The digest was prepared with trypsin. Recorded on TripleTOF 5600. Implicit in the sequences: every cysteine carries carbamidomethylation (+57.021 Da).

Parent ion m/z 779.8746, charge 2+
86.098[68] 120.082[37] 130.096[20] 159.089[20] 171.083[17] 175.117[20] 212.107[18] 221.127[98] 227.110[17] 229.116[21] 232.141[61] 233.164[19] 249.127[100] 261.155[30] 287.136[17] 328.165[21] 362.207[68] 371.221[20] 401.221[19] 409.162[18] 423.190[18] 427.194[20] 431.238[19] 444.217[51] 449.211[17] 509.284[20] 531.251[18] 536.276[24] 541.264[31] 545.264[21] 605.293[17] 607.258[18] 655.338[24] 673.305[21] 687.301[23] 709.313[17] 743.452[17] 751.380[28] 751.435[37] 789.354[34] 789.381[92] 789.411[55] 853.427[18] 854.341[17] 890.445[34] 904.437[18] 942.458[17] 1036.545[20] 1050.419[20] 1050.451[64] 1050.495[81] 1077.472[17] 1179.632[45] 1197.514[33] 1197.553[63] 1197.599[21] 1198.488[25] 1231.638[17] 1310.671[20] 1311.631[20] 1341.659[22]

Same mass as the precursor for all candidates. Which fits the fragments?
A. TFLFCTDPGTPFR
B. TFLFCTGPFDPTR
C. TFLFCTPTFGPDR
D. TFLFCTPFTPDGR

Chosen: D (TFLFCTPFTPDGR). Tally of matched b and y ions: 8 for A, 8 for B, 9 for C and 11 for D.

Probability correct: 99%
Matched peaks:
- 86.098: immonium L/I
- 120.082: immonium F
- 175.117: y1
- 221.127: a2
- 232.141: y2
- 249.127: b2
- 362.207: b3
- 427.194: y4-17
- 444.217: y4
- 509.284: b4
- 545.264: y5
- 789.381: y7
- 890.445: y8
- 1050.451: y9
- 1197.553: y10